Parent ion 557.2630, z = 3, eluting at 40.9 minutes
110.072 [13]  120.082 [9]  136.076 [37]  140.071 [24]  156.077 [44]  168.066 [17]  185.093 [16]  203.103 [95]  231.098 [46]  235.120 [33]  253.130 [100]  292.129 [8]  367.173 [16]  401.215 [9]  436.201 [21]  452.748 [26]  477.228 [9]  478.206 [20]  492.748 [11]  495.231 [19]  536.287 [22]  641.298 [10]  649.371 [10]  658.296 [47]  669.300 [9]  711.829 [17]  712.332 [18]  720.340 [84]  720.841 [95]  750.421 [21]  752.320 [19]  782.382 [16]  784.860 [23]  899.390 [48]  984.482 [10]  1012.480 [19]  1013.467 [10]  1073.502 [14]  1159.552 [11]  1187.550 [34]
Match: TESYRDFIYQNPH (firm, 99%)
Modified residues: none
Chemical formula: C75H104N20O24
Mass error: +8.3 ppm
Explained intensity: 74%
Bonds covered: 9 of 12
Species: Homo sapiens
Neutral mass: 1668.767 Da
Stretches of unproven order: S3-D6
Identified fragments:
110.072 [13](H immonium)  120.082 [9](F immonium)  136.076 [37](Y immonium)  140.071 [24](?)  156.077 [44](y_1+)  168.066 [17](?)  185.093 [16](?)  203.103 [95](a_2+)  231.098 [46](b_2+)  235.120 [33](y_2-H2O+)  253.130 [100](y_2+)  292.129 [8](YQ internal)  367.173 [16](y_3+)  401.215 [9](?)  436.201 [21](?)  452.748 [26](?)  477.228 [9](?)  478.206 [20](y_4-NH3+)  492.748 [11](?)  495.231 [19](y_4+)  536.287 [22](?)  641.298 [10](?)  649.371 [10](?)  658.296 [47](y_5+)  669.300 [9](?)  711.829 [17](y_11-NH3++)  712.332 [18](y_11-NH3++ isotope)  720.340 [84](y_11++)  720.841 [95](y_11++ isotope)  750.421 [21](?)  752.320 [19](b_6+)  782.382 [16](?)  784.860 [23](y_12++)  899.390 [48](b_7+)  984.482 [10](a_8+)  1012.480 [19](b_8+)  1013.467 [10](?)  1073.502 [14](?)  1159.552 [11](?)  1187.550 [34](?)

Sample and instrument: The analysed material came from Homo sapiens. Fragmentation used: HCD.